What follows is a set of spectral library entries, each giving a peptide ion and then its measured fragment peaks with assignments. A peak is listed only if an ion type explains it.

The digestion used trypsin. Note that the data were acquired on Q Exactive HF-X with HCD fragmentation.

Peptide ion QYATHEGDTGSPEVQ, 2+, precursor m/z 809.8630
101.0727	0.04 (a1)
130.0519	0.42 (y1-NH3)
136.0769	0.04 (Y immonium)
147.0786	1.00 (y1)
199.1104	0.12 (int(PE-CO))
227.1060	0.73 (int(PE))
229.1216	0.05 (y2-NH3)
246.1484	0.84 (y2)
264.1371	0.12 (a2)
292.1330	0.07 (b2)
314.1385	0.06 (int(SPE))
326.1756	0.44 (int(PEV))
363.1720	0.04 (b3)
454.2392	0.08 (y4-H2O)
472.2477	0.74 (y4)
565.2375	0.09 (b11-H2O^2)
574.2450	0.05 (b11^2)
584.2560	0.05 (b5-NH3)
601.2792	0.04 (b5)
613.7639	0.06 (b12-H2O^2)
614.2634	0.06 (b12-NH3^2)
622.7661	0.04 (b12^2)
678.2894	0.24 (b13-H2O^2)
678.7883	0.26 (b13-NH3^2)
687.2937	0.11 (b13^2)
713.3079	0.08 (b6-NH3)
727.8220	0.05 (b14-H2O^2)
728.3248	0.07 (b14-NH3^2)
730.3239	0.06 (b6)
884.3596	0.05 (b8-H2O)
885.3534	0.11 (b8-NH3)
902.3766	0.06 (b8)
986.3920	0.05 (b9-NH3)
1043.4099	0.07 (b10-NH3)
1060.4438	0.06 (b10)
1129.4688	0.25 (b11-H2O)
1130.4622	0.44 (b11-NH3)
1147.4792	0.36 (b11)
1355.5769	0.07 (b13-H2O)
1356.5546	0.21 (b13-NH3)
1373.5795	0.17 (b13)
1455.6379	0.09 (b14-NH3)
1472.6333	0.09 (b14)
Estimated confidence: 0.99

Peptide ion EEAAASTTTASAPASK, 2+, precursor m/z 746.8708
129.1039	0.16 (y1-H2O)
143.0831	0.16 (int(AA))
231.1005	0.23 (a2)
241.0852	0.19 (b2-H2O)
259.0951	0.31 (b2)
312.1248	0.82 (b3-H2O)
330.1329	0.30 (b3)
383.1618	0.71 (b4-H2O)
401.1719	0.19 (b4)
402.2402	0.84 (y4)
454.1974	0.27 (b5-H2O)
560.3087	0.30 (y6)
631.3494	0.25 (y7)
732.3984	0.41 (y8)
833.4454	0.51 (y9)
934.4960	0.58 (y10)
1021.5262	1.00 (y11)
1092.5647	0.52 (y12)
1163.5958	0.22 (y13)
1234.6437	0.30 (y14)
Estimated confidence: 0.99

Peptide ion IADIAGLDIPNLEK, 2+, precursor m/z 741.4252
129.1042	0.05 (y1-H2O)
147.1152	0.06 (y1)
157.1358	0.17 (a2)
185.1311	0.27 (b2)
201.1263	0.23 (int(DI-CO))
212.1063	0.06 (int(PN))
229.1213	0.10 (int(DI))
242.1535	0.04 (int(IAG))
272.1631	0.03 (a3)
276.1592	0.04 (y2)
300.1596	1.00 (b3)
325.1915	0.08 (int(IPN))
326.1734	0.04 (int(DIP))
357.1808	0.08 (int(NLE))
371.1967	0.28 (int(ADIA))
385.2504	0.22 (a4)
389.2434	0.05 (y3)
413.2455	0.10 (b4)
439.2610	0.04 (int(LDIP))
454.2360	0.09 (int(PNLE))
456.2898	0.03 (a5)
484.2840	0.06 (b5)
513.3134	0.03 (a6)
541.3061	0.06 (b6)
582.3325	0.03 (y5-H2O)
583.3193	0.06 (y5-NH3)
600.3438	0.72 (y5)
713.4285	0.19 (y6)
769.4167	0.05 (b8)
828.4585	0.20 (y7)
941.5471	0.07 (y8)
998.5649	0.45 (y9)
1069.6036	0.38 (y10)
1182.6881	0.04 (y11)
1297.7222	0.06 (y12)
Estimated confidence: 0.99

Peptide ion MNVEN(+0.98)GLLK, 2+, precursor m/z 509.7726
104.0547	1.00 (M immonium)
129.1044	0.13 (y1-H2O)
130.0884	0.11 (y1-NH3)
147.1149	0.21 (y1)
186.1268	0.13 (int(NV-CO))
214.1216	0.09 (int(NV))
218.0987	0.06 (a2)
229.0675	0.22 (b2-NH3)
246.0941	0.79 (b2)
260.2005	0.17 (y2)
286.1437	0.09 (int(N(+0.98)GL))
345.1644	0.08 (b3)
415.1874	0.06 (int(EN(+0.98)GL))
430.3080	0.26 (y4)
500.7704	0.18 (precursor-H2O^2)
545.3370	0.66 (y5)
656.3701	0.23 (y6-H2O)
674.3804	0.54 (y6)
773.4519	0.55 (y7)
870.4708	0.13 (y8-NH3)
887.4955	0.37 (y8)
Estimated confidence: 0.99

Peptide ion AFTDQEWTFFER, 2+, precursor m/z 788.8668
101.0728	0.70 (Q immonium)
120.0827	1.00 (F immonium)
175.1217	0.35 (y1)
191.1206	0.99 (a2)
217.0849	0.13 (int(TD))
219.1160	0.69 (b2)
221.1312	0.16 (int(FT-CO))
244.0963	0.36 (int(DQ))
249.1262	0.17 (int(FT))
304.1658	0.17 (y2)
320.1653	0.16 (b3)
345.1458	0.14 (int(TDQ))
451.2366	0.35 (y3)
474.1917	0.10 (int(TDQE))
598.3066	0.41 (y4)
699.3564	0.71 (y5)
885.4377	0.94 (y6)
1014.4813	0.58 (y7)
1125.5167	0.16 (y8-NH3)
1142.5403	0.34 (y8)
1257.5720	0.36 (y9)
1358.6195	0.40 (y10)
Estimated confidence: 0.99